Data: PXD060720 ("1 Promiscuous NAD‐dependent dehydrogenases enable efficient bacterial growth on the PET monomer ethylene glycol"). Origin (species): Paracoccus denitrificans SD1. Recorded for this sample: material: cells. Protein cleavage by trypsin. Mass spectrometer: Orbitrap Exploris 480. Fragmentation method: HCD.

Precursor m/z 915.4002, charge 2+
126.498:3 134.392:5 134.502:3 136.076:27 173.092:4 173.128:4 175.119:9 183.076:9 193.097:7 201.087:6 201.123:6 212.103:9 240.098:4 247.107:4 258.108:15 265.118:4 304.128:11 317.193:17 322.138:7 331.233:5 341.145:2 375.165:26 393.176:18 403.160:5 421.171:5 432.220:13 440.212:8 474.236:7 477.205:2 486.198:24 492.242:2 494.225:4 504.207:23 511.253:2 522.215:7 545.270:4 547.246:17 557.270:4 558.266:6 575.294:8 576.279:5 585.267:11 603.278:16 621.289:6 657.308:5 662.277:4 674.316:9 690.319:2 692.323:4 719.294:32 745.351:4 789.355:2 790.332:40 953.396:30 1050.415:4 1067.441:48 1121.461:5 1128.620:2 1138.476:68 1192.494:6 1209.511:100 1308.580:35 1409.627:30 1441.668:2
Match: EAGYTVAANYAGN(deam)DDAAR [0.99]
Elemental formula: C76H112N22O31
Precursor mass error: -0.3 ppm
Bond coverage: 15 of 17
Observed mass: 1828.786 Da
Order taken from the database: E1-A2
Annotation:
175.119 y1
317.193 y3
432.220 y4
547.246 y5
662.277 y6
719.294 y7
790.332 y8
953.396 y9
477.205 y9++
1067.441 y10
1138.476 y11
1209.511 y12
1308.580 y13
1409.627 y14
201.087 b2
258.108 b3
421.171 b4
522.215 b5
621.289 b6
692.323 b7
1050.415 y10-NH3
1192.494 y12-NH3
183.076 b2-H2O
240.098 b3-H2O
403.160 b4-H2O
504.207 b5-H2O
603.278 b6-H2O
674.316 b7-H2O
745.351 b8-H2O
173.092 a2
393.176 a4
494.225 a5
173.128 int(TV-CO)
201.123 int(TV)
247.107 int(YT-H2O)
265.118 int(YT)
304.128 int(GYT-H2O)
322.138 int(GYT)
136.076 immonium Y